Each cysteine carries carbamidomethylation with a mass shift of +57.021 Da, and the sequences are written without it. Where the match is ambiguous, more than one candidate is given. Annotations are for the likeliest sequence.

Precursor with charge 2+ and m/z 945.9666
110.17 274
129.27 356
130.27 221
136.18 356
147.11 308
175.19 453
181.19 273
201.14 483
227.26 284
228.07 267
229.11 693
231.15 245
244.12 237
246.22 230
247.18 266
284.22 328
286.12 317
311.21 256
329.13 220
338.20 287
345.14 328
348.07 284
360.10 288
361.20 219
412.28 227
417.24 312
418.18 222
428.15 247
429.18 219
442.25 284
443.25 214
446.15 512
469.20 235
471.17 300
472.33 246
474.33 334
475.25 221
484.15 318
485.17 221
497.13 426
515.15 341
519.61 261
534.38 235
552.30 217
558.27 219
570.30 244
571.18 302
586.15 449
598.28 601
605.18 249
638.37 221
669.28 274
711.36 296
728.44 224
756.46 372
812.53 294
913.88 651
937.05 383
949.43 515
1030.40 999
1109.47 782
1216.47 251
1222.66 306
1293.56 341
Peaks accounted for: y3 at 286.12, y4 at 442.25, y7 at 711.36, y8 at 812.53, y9 at 949.43, y10 at 1109.47, y11 at 1222.66, b2 at 201.14, b3 at 348.07, b6 at 669.28, b4-H2O at 417.24, a5 at 570.30, y6 or b5 at 598.28, y12-H2O^2 or b11-H2O^2 at 638.37, y12 or b11 at 1293.56, precursor-H2O^2 at 937.05, imm. H at 110.17, imm. Y at 136.18
Rank 1: AEM[Oxidation]SYAICHTLGVRPGL
Confidence in the match: 99%
Other contenders: n/a
Calculated monoisotopic mass: 1889.9128 Da
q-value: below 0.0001
Observed mass: 1889.919 Da
Order not fixed by the main ion series: A1-E2, S4-A6, L11-V13, P15-L17

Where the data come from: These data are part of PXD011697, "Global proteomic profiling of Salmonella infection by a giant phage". Material from Salmonella phage SPN3US was analysed. Recorded for this sample: material: cells; medium: M9CA medium with glucose. The protein sample was treated with trypsin for digestion. Note that the instrument was Orbitrap Fusion Lumos. Fragment masses are of low resolution, good to about 0.5 m/z.